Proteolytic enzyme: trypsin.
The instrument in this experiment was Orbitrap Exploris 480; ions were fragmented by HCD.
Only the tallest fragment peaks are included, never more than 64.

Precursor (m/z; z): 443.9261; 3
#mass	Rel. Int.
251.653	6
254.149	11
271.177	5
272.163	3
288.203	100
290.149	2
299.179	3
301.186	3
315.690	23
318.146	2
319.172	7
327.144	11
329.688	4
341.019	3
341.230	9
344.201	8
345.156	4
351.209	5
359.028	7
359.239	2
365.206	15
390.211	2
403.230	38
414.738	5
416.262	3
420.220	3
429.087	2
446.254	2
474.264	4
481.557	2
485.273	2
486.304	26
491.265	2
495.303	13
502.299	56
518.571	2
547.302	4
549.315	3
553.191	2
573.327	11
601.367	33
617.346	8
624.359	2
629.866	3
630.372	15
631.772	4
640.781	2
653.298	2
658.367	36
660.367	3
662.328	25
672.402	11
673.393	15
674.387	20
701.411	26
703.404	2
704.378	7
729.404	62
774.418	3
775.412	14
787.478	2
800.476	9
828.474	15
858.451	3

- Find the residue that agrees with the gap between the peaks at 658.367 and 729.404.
  Gap of 71.037 observed, consistent with residue mass 71.037 for alanine (A).

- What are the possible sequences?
  ALRPGYAVVDLR [0.99]

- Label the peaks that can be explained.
  y2 = 288.203, b7 = 729.404, y4 = 502.299, y3 = 403.230, b6 = 658.367, y5 = 601.367, a7 = 701.411, b8 = 828.474, a6 = 630.372, b7(2+) = 365.206, b5 = 495.303, y6 = 672.402, y10(2+) = 573.327, a8 = 800.476, b3 = 341.230, y4(2+) = 251.653, b8(2+) = 414.738, y2-NH3 = 271.177, b6(2+) = 329.688, y11(2+) = 629.866, y5(2+) = 301.186, y4-NH3 = 485.273, internal PGY = 318.146

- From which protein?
  DNA-binding response regulator, Fis family (MXAN_6224, Q1CZ18), residues 49 to 60.

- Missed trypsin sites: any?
  Zero missed sites.

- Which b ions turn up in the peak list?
  b3, b5, b6, b7 and b8.